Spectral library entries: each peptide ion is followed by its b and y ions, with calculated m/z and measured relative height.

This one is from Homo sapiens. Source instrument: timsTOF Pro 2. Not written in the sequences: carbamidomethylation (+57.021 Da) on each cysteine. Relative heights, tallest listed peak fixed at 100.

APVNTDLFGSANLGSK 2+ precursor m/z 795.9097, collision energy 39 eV
268.166	68	b3
291.166	100	y3
382.208	91	b4
404.250	26	y4
483.256	62	b5
518.293	48	y5
589.330	25	y6
598.283	15	b6
676.362	71	y7
711.367	69	b7
733.384	77	y8
858.436	24	b8
880.452	51	y9
993.536	32	y10
1002.489	46	b10
1108.563	37	y11
1209.611	55	y12
1300.653	53	b13
1323.654	44	y13

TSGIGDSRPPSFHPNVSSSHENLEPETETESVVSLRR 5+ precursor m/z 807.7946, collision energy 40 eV
531.336	49	y4
588.323	45	y10^2
638.846	100	y11^2
670.323	76	b13^2
751.894	87	y13^2
816.415	61	y14^2
816.505	46	y7
825.405	77	b16^2
872.957	89	y15^2
929.979	51	y16^2
945.548	34	y8
955.953	43	b19^2
994.500	42	y17^2
1024.483	10	b20^2
1146.025	62	b22^2
1150.062	73	y20^2
1193.578	45	y21^2
1202.568	24	b23^2

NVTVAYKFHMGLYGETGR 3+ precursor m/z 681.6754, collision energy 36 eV
414.235	57	b4
492.234	78	y9^2
519.252	57	y5
634.298	90	y11^2
648.335	41	b6
681.355	52	b12^2
682.315	32	y6
698.346	67	y12^2
762.887	68	b13^2
791.398	100	b14^2
864.930	85	y15^2
1191.598	14	b10
1267.589	85	y11

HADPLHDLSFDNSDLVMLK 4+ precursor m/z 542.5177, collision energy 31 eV
336.167	85	b6^2
391.237	100	y3
450.222	96	b8^2
490.306	83	y4
534.267	15	b5
603.390	61	y5
624.786	70	b11^2
671.326	44	b6
718.417	37	y6
782.837	74	b14^2
786.353	43	b7
805.449	37	y7
899.437	42	b8
986.469	45	b9

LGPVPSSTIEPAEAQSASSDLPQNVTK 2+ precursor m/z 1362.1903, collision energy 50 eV
686.383	92	y6
739.398	28	b8
799.467	61	y7
852.483	43	b9
981.525	100	b10
1159.595	55	y11